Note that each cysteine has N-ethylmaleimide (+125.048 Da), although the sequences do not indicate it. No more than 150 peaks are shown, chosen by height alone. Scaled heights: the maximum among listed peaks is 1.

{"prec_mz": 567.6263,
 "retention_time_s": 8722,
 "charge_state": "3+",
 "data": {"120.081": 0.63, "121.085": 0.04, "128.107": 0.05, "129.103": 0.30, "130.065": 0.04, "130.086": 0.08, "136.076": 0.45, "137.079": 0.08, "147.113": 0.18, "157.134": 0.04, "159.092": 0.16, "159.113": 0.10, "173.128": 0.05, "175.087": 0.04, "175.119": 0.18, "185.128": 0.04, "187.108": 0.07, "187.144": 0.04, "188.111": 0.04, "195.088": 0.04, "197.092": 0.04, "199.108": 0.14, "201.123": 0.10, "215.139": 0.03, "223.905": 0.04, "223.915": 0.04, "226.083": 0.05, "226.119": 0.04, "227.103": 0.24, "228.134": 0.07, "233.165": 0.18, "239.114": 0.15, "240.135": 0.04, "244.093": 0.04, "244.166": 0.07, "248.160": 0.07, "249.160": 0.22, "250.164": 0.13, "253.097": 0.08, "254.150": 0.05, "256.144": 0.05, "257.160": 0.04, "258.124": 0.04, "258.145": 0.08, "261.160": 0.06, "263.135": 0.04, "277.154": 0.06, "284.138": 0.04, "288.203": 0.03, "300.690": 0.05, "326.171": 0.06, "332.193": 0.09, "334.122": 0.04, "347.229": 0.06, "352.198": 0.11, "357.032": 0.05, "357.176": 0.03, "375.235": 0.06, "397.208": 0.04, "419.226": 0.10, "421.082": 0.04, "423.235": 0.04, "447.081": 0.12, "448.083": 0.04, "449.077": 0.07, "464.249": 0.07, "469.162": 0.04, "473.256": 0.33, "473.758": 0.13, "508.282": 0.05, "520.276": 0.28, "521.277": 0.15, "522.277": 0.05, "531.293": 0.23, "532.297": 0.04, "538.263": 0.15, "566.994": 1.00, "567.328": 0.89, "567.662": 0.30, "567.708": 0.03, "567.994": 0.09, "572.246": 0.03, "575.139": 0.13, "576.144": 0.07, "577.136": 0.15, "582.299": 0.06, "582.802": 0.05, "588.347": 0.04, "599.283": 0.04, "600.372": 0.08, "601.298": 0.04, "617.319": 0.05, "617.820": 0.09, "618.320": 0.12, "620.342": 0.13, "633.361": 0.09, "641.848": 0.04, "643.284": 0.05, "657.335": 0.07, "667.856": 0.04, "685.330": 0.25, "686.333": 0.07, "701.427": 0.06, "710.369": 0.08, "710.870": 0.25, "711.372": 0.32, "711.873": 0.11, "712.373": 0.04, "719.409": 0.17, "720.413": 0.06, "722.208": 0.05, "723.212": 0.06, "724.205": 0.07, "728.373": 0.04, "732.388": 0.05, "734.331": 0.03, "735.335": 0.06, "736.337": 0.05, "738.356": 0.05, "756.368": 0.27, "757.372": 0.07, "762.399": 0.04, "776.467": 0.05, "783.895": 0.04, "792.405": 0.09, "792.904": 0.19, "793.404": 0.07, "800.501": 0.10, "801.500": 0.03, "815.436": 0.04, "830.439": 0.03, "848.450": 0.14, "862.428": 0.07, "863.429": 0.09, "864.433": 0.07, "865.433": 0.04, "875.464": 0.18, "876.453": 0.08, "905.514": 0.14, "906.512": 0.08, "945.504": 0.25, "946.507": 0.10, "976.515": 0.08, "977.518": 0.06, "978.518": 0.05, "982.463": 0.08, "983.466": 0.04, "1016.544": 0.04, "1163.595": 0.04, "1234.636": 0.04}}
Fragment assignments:
- imm F, 120.08
- y8 2+, 473.26
- y1-H2O, 129.10
- b7, 756.37
- b6, 685.33
- y8, 945.50
- y4-H2O, 531.29
- y1, 147.11
- y6, 719.41
- imm W, 159.09
- b5, 538.26
- b2, 239.11
- y7, 848.45
- y5, 620.34
- y8 2+ isotope, 473.76
- b3, 352.20
- y8 isotope, 946.51
- y1-NH3, 130.09
- b9, 982.46
- b7 isotope, 757.37
- b6 isotope, 686.33
- y2, 248.16
- y8-H2O 2+, 464.25
- a6, 657.34
- internal PEV, 326.17
- y3, 347.23
- y6 isotope, 720.41
- b7-H2O, 738.36
- internal APEV, 397.21
- b4, 423.24
- imm F isotope, 121.09
- b9 isotope, 983.47
- internal PEVAW(+15.99), 599.28
- y9, 1016.54
- y4-H2O isotope, 532.30
- a7, 728.37
- y7-H2O, 830.44
Possible identities: {"THIADFAPEVAW(+15.99)VTK": "medium"}

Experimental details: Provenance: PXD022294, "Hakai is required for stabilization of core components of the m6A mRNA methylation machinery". Source organism: Drosophila melanogaster. Sample conditions: strain: S2R+; material: cells; genotype: control knockdown (lacZ dsRNA). For digestion, trypsin was used. Mass spectrometer Q Exactive Plus, fragmentation HCD.